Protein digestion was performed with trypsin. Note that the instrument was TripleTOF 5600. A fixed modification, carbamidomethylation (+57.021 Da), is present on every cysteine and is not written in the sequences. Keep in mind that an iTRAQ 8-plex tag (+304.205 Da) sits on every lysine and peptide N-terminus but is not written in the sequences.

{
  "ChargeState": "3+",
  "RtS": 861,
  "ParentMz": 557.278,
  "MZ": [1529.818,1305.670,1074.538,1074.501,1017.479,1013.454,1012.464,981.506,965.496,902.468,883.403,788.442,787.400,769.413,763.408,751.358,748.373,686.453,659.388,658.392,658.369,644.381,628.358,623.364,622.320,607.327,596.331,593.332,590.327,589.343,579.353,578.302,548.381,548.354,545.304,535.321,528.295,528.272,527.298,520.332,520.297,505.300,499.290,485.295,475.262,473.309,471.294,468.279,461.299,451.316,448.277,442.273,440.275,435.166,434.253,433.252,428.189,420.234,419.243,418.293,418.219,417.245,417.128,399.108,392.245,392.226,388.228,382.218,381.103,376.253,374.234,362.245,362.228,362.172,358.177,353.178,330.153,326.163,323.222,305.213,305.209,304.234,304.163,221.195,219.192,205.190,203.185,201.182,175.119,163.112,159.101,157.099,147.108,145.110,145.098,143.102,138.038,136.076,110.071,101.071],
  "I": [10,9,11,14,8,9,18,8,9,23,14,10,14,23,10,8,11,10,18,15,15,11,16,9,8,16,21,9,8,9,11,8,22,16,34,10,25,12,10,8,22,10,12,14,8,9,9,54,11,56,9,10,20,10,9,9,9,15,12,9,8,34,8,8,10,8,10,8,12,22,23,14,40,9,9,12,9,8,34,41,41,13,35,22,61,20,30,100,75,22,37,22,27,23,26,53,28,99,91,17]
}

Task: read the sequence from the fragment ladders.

The precursor m/z of 557.278 at charge 3+ translates to a neutral mass of 1668.812 Da.

y ions read from the C-terminal end; the starting point is water plus a proton (19.018):
y1 175.119: +156.101 = R
y2 304.163: +129.044 = E
y3 417.245: +113.082 = L/I
y4 545.304: +128.059 = Q
y5 658.392: +113.088 = L/I
y7 902.468: +244.076 = a gap (could be D + E, or M(+15.99) + P, in either order)
y8 1017.479: +115.011 = D
y9 1074.501: +57.022 = G
From the end of the y ladder to the whole peptide (MH+): 595.32 = a gap (could be Q + Y, after taking off the terminal +304.21, in either order)

From a start of one proton (1.007), the b ions read from the N-terminal end:
b1 468.279: +467.272 = Y with the terminal +304.21
b2 596.331: +128.052 = Q
b 883.403: +287.072 = an open gap
b 1012.464: +129.061 = E

The complement of y 902.468 lies 115.04 from b 883.403: a mass that would fit D

So far the sequence reads YQGD[115.04 Da]ELQLER, with masses in place of the unread parts. Leu and Ile weigh the same, so both are written L.

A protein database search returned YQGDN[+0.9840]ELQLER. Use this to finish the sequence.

N[+0.9840] accounts for the 115.04 gap (calc. 115.027).
The whole peptide comes to 1668.826 Da, against 1668.812 measured.

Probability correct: 99%
Explained peaks: 136.076 [Y immonium] | 175.119 [y1] | 468.279 [b1] | 305.213 [tag ion] | 304.163 [y2] | 417.245 [y3] | 545.304 [y4] | 902.468 [y7] | 769.413 [y6-H2O] | 596.331 [b2] | 440.275 [a1] | 1012.464 [b6] | 101.071 [Q immonium] | 658.392 [y5] | 883.403 [b5] | 1074.501 [y9] | 528.272 [y4-NH3] | 527.298 [y4-H2O] | 1017.479 [y8] | 417.128 [GDN[+0.9840]E internal] | 751.358 [b4-NH3]